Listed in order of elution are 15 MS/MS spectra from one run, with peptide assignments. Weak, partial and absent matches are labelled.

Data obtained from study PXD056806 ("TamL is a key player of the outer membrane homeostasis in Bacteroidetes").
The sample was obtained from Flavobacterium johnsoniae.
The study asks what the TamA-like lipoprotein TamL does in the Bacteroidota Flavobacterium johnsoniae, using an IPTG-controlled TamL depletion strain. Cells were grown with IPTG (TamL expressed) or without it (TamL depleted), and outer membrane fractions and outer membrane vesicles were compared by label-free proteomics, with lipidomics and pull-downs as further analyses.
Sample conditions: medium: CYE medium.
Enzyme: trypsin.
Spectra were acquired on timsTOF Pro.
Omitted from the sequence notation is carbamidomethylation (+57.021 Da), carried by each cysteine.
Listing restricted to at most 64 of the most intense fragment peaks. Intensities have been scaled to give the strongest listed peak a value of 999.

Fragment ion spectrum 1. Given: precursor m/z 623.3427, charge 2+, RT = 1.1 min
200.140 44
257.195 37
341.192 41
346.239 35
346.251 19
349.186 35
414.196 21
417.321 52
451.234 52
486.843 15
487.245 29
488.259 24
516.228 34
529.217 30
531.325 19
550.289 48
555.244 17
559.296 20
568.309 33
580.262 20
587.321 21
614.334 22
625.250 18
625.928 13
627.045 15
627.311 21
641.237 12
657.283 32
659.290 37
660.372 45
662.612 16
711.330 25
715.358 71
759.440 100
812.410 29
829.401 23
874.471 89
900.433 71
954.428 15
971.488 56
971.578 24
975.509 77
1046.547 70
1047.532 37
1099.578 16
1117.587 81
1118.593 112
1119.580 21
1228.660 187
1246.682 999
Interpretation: KAATDVENAAKK [99%]
Elemental formula: C52H92N16O19 | Intensity explained: 39% | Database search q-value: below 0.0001
Labelled peaks:
mz,ion
1118.593,y11 isotope
759.440,y7
874.471,y8
1117.587,y11
975.509,y9
715.358,b7
900.433,b9
1046.547,y10
971.488,b10
550.289,b11^2
660.372,y6
200.140,b2
257.195,y2-H2O
349.186,b7-H2O^2
568.309,b6-H2O
487.245,b5
488.259,y9^2
829.401,b8
614.334,p-H2O^2
414.196,internal VENA
559.296,y11^2
346.251,y3
531.325,y5
1099.578,b11

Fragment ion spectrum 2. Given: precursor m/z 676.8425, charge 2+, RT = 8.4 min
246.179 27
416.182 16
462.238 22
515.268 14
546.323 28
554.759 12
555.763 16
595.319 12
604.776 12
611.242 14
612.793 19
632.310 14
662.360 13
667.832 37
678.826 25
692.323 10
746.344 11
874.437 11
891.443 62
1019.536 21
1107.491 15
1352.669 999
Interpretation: VLDASYIEEWK [60%]
Labelled peaks:
mz,ion
1352.669,p
891.443,b8
667.832,p-H2O^2
462.238,y3

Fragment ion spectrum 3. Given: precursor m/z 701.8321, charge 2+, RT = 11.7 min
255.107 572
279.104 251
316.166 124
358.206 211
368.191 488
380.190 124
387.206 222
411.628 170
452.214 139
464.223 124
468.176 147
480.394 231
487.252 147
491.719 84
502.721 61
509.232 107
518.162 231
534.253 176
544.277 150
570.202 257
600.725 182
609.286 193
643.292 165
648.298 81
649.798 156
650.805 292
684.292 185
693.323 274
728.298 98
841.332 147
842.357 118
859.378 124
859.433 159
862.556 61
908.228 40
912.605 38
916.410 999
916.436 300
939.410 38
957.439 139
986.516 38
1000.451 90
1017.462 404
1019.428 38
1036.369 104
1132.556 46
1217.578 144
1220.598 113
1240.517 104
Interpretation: NASITGPNNAGDGSK [90%]
Elemental formula: C55H91N19O24 | Intensity explained: 46% | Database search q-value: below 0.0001 | Source protein: TonB-dependent transporter Oar-like beta-barrel domain-containing protein (Fjoh_3920, A5FCY5) | Species: Flavobacterium johnsoniae
Labelled peaks:
mz,ion
916.410,y10
255.107,b3-H2O
368.191,b4-H2O
1017.462,y11
693.323,p-NH3^2
609.286,y13^2
534.253,y6
544.277,b6
487.252,b5
1217.578,y13
859.378,y9
842.357,y9-NH3
509.232,y11^2
1000.451,y11-NH3
648.298,y7

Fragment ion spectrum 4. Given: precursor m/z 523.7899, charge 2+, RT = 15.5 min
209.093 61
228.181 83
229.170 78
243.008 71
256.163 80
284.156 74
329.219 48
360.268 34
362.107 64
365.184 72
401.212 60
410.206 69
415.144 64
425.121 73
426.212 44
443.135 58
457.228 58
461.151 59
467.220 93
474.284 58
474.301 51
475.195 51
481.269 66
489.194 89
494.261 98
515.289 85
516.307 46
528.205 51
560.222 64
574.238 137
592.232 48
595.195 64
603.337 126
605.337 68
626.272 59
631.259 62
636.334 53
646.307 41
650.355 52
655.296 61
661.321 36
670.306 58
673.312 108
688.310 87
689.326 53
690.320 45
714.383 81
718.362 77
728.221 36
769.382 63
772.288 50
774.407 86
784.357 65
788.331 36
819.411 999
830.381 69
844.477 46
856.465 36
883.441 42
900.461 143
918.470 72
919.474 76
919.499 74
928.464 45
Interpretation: KVTDEDIVK [99%]
Elemental formula: C45H79N11O17 | Intensity explained: 40% | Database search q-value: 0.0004 | Source protein: Lon protease (lon, A5FG89) | Species: Flavobacterium johnsoniae
Labelled peaks:
mz,ion
819.411,y7
900.461,b8
603.337,y5
688.310,b6
718.362,y6
919.474,y8 isotope
918.470,y8
410.206,y7^2
784.357,b7-NH3
461.151,internal TDED
457.228,internal EDIV
474.284,y4
670.306,b6-H2O
329.219,b3
883.441,b8-NH3

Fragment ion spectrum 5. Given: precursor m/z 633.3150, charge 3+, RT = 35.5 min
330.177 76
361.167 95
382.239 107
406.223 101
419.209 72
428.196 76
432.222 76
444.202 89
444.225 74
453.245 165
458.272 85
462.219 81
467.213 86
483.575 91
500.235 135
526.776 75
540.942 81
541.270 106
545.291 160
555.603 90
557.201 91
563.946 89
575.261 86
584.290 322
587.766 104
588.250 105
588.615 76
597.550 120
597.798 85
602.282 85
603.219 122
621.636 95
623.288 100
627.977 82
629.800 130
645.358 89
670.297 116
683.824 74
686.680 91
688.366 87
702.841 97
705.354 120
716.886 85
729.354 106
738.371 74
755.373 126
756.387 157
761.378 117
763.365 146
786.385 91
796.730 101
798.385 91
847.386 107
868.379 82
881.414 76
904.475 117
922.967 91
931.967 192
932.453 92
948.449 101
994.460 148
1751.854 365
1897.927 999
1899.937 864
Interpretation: FNQVKDDFNTVKDEAK [90%]
Elemental formula: C83H128N22O29 | Intensity explained: 28% | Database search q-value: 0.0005 | Source protein: Gas vesicle protein (Fjoh_2313, A5FHH2) | Species: Flavobacterium johnsoniae
Labelled peaks:
mz,ion
1897.927,p
1751.854,b15
584.290,y15^3
994.460,b8
705.354,y12^2
904.475,y8
847.386,b7
444.202,y4-H2O
462.219,y4
444.225,y8-NH3^2

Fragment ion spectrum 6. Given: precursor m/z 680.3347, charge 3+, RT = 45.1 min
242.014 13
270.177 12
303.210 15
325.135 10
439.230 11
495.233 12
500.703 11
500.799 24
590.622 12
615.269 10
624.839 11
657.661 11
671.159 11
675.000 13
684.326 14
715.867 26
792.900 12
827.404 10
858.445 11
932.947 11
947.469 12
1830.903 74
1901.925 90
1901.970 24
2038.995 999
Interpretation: HADWVGEEDRIGELEKR [90%]
Elemental formula: C87H135N27O30 | Intensity explained: 86% | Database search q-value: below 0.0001 | Source protein: OmpA-OmpF porin, OOP family (SAMN05444388_104169, A0A1M6V170) | Species: Flavobacterium johnsoniae
Labelled peaks:
mz,ion
2038.995,p
1901.925,y16
1830.903,y15
715.867,y12^2
500.799,y8^2
303.210,y2
932.947,b16^2
858.445,y14^2

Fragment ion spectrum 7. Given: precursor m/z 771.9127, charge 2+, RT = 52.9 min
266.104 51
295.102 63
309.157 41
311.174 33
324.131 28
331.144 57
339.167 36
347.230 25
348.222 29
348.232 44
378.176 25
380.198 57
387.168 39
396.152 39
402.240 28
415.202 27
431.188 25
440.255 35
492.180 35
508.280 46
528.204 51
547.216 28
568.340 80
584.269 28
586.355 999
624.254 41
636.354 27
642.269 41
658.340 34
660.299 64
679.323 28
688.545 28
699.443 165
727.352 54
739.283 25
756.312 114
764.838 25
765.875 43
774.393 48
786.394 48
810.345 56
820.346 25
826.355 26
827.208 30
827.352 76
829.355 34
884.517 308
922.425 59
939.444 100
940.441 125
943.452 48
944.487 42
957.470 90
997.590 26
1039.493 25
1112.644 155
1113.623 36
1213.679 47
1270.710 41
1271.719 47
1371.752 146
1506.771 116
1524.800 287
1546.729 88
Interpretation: GNTGTDLNAIPAASIK [99%]
Elemental formula: C65H111N19O24 | Intensity explained: 56% | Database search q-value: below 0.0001 | Source protein: Iron complex outermembrane recepter protein (SAMN05444388_105210, A0A1M5P2F0) | Species: Flavobacterium johnsoniae
Labelled peaks:
mz,ion
586.355,y6
884.517,y9
699.443,y7
1112.644,y11
1371.752,y14
940.441,b10-NH3
756.312,b8-NH3
939.444,b10-H2O
957.470,b10
568.340,y6-H2O
827.352,b9-NH3
528.204,b6-H2O
1213.679,y12
1271.719,y13 isotope
642.269,b7-NH3
1270.710,y13
826.355,b9-H2O
997.590,y10
347.230,y3
431.188,b5

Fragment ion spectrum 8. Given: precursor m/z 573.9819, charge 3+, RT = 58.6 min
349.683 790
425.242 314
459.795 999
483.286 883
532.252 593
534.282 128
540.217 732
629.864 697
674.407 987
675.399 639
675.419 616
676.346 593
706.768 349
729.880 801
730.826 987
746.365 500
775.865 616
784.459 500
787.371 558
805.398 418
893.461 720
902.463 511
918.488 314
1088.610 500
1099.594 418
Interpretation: ELVNHPDIQVTLVDK [60%]
Labelled peaks:
mz,ion
674.407,y6
787.371,b7-H2O
784.459,y7-H2O
805.398,b7

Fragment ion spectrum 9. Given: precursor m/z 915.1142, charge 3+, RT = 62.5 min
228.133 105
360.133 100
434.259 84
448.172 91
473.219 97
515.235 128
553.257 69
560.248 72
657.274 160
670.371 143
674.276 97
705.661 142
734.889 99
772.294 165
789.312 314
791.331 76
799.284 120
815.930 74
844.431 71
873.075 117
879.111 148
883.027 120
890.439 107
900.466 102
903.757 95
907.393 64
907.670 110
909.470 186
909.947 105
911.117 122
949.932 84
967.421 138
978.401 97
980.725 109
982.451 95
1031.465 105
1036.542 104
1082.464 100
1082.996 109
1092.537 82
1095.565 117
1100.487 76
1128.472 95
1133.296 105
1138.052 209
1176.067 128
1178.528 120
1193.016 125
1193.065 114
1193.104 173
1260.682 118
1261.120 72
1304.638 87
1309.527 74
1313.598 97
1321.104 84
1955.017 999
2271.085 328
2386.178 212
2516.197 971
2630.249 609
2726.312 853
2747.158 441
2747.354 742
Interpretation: INMNSNDPNLYEVQKGDTLYSISK [90%]
Elemental formula: C118H187N31O42S | Intensity explained: 39% | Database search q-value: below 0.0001 | Source protein: Peptidoglycan hydrolase (SAMN05444388_11381, A0A1M5UBY8) | Species: Flavobacterium johnsoniae
Labelled peaks:
mz,ion
1955.017,y17
2516.197,y22
2630.249,y23
2271.085,y20
789.312,b7
909.470,y8-NH3
772.294,b7-NH3
657.274,b6-NH3
1193.065,y21^2
228.133,b2
360.133,internal NMN
473.219,b4
434.259,y4
1092.537,y19^2
815.930,y14^2
560.248,b5

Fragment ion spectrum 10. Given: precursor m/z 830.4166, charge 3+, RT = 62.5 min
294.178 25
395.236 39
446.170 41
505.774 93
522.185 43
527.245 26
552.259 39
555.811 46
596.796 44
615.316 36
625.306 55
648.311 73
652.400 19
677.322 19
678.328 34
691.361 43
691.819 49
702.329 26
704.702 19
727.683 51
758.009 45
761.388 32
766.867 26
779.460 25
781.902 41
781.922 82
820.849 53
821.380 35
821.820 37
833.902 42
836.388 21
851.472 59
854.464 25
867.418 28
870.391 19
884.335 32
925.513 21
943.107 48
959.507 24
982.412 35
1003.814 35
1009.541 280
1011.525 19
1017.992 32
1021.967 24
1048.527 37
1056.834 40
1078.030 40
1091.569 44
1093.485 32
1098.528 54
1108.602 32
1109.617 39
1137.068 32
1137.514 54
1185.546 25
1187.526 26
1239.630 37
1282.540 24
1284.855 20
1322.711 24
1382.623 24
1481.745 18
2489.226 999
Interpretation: RENTFIEGYGDVVSANDKVTFK [90%]
Elemental formula: C110H169N29O37 | Intensity explained: 48% | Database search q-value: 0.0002 | Source protein: Lipoprotein (SAMN05444388_105166, A0A1M5NY67) | Species: Flavobacterium johnsoniae
Labelled peaks:
mz,ion
2489.226,p
1009.541,y9
648.311,b5
851.472,y7
1098.528,b20^2
1091.569,y10-NH3
395.236,y3
1108.602,y10
761.388,b6
1093.485,b9-NH3
294.178,y2
1322.711,y12

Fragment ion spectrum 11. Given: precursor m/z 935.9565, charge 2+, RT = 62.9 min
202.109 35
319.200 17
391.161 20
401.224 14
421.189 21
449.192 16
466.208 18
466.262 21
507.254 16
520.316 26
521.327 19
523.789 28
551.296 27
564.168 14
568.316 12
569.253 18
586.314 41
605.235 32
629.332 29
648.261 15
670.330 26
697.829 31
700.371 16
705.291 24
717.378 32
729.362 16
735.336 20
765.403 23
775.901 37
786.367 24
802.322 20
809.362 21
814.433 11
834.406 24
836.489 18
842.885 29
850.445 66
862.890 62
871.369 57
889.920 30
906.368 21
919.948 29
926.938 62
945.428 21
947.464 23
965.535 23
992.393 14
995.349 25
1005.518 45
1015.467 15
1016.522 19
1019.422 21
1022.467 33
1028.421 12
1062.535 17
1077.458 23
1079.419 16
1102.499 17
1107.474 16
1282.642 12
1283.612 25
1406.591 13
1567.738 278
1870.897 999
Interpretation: FGVPMGYGGPHAAYFATK [99%]
Elemental formula: C89H123N21O22S | Intensity explained: 59% | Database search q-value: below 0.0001 | Source protein: Glycine dehydrogenase (decarboxylating) (gcvP, A5FMT0) | Species: Flavobacterium johnsoniae
Labelled peaks:
mz,ion
1870.897,p
1567.738,y15
862.890,b17^2
926.938,p-H2O^2
1005.518,y9
629.332,y5
670.330,y13^2
809.362,b8
466.262,y4
945.428,b10-H2O
1062.535,y10
319.200,y3
700.371,y6
401.224,b4
1282.642,y12

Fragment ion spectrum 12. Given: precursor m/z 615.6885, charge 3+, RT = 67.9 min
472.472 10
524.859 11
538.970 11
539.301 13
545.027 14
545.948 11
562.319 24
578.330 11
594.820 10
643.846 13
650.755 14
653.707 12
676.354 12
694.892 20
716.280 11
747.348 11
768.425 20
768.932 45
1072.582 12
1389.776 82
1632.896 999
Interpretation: IVPFIDRTELVNTTVK [90%]
Elemental formula: C84H141N21O25 | Intensity explained: 78% | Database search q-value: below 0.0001 | Source protein: Cobalt-zinc-cadmium resistance protein CzcA (SAMN05444388_10749, A0A1M5QJB6) | Species: Flavobacterium johnsoniae
Labelled peaks:
mz,ion
1632.896,y14
562.319,y5
768.425,y13^2
694.892,y12^2

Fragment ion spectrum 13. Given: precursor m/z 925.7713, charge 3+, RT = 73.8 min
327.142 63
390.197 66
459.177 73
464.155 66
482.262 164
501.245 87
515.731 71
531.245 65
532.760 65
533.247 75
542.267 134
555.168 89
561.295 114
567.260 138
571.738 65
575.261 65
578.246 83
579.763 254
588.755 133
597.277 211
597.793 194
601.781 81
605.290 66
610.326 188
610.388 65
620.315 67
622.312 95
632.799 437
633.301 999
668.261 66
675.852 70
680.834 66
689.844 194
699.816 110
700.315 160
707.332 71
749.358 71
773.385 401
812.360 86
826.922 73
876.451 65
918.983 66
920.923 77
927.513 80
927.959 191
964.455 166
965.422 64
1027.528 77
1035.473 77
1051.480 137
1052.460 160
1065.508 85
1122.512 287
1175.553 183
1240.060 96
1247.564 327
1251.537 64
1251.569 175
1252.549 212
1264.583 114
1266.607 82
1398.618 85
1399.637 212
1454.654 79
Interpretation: ANIGHIENDTQALFEADYYQTFSK [90%]
Elemental formula: C124H179N31O42 | Intensity explained: 38% | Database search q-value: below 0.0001 | Source protein: YaiO beta-barrel domain-containing protein (Fjoh_3923, A5FCY8) | Species: Flavobacterium johnsoniae
Labelled peaks:
mz,ion
632.799,b12^2
773.385,y6
1247.564,b12-NH3
1122.512,y9
597.277,b11^2
610.326,y5
1175.553,b11-H2O
1251.569,y10
964.455,b9
482.262,y4
700.315,y11^2 isotope
1051.480,y8
1264.583,b12
699.816,y11^2
1065.508,b10
1398.618,y11
533.247,b10^2
680.834,b13-NH3^2

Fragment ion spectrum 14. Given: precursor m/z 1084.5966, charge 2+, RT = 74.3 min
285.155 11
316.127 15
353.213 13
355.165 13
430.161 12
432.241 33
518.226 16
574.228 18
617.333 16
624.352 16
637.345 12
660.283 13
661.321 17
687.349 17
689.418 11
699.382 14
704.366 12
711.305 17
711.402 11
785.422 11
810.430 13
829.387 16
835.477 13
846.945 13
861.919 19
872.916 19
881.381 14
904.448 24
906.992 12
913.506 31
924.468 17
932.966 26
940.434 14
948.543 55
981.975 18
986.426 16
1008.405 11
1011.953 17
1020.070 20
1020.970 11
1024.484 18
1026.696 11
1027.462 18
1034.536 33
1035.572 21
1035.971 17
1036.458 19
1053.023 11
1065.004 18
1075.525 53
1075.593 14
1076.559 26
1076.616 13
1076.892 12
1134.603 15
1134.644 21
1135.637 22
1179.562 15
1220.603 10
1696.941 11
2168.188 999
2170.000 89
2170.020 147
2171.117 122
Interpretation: ETIKYSILSVPVASTFTPSK [90%]
Elemental formula: C100H162N22O31 | Intensity explained: 51% | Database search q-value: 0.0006
Labelled peaks:
mz,ion
2168.188,p
948.543,b8
432.241,y4
1034.536,y10
1035.572,b9
1134.644,b10
1020.070,y19^2
617.333,b5-H2O
1075.593,p-H2O^2
704.366,b6-H2O
1696.941,y16

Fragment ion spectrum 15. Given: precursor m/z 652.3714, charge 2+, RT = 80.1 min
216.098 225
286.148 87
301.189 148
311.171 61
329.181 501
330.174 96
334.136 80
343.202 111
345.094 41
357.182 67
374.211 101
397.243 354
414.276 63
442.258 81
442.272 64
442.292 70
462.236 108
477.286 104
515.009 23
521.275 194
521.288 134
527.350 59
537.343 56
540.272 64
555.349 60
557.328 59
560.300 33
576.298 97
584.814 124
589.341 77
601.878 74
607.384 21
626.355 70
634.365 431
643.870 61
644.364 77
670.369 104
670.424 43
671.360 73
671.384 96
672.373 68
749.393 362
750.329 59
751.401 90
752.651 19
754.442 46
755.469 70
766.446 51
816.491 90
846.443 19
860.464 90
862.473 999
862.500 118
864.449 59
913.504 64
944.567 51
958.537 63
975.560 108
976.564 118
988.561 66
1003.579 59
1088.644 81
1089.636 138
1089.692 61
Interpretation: TNLILDIFAQR [99%]
Elemental formula: C59H98N16O17 | Intensity explained: 53% | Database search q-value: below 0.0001 | Source protein: GTPase HflX (hflX, A0A1J7BV49) | Species: Flavobacterium johnsoniae
Labelled peaks:
mz,ion
862.473,y7
329.181,b3
634.365,y5
749.393,y6
216.098,b2
301.189,a3
521.288,y4
976.564,y8 isotope
975.560,y8
670.369,b6
374.211,y3
286.148,y2-NH3
1088.644,y9
357.182,y3-NH3
442.272,b4
913.504,b8-NH3
958.537,y8-NH3
311.171,b3-H2O
555.349,b5
527.350,a5
537.343,b5-H2O